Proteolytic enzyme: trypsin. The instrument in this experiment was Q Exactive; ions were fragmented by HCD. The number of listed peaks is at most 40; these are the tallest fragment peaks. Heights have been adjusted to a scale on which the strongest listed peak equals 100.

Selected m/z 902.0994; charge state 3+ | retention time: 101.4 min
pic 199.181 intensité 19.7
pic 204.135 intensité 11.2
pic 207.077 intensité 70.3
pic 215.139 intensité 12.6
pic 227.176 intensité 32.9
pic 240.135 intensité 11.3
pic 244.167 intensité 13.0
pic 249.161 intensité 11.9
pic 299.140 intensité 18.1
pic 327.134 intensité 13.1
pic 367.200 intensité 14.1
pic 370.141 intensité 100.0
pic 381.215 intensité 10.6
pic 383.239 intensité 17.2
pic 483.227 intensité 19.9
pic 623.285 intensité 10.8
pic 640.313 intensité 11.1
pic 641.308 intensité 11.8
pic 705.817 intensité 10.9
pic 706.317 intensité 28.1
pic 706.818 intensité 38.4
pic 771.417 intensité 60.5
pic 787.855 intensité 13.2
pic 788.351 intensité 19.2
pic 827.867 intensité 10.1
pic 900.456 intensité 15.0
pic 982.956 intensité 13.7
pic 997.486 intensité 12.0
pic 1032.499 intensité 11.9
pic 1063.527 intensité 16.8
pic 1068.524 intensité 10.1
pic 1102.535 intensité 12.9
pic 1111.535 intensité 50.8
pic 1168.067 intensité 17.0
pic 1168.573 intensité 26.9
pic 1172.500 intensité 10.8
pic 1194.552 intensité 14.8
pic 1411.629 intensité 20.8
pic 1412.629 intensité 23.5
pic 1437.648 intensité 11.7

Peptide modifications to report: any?
Yes, modified as follows: carbamylation on the N-terminus.

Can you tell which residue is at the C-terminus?
That is lysine (K).

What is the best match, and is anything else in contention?
(carb)-YYLGTVDAVNKDQMYEPQYHVK
Certainty: high, 90%

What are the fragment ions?
ion	m/z
b1	207.08
b2	370.14
y3	383.24
b3	483.23
b5-18	623.29
y6	771.42
y7	900.46
y16^2	982.96
y17^2	1032.50
y8	1063.53
y19-18^2	1102.54
y19^2	1111.54
y20^2	1168.07
y20^2 iso1	1168.57
y9	1194.55
y11	1437.65

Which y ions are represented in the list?
y3, y6, y7, y8, y9, y11, y16, y17, y19 and y20.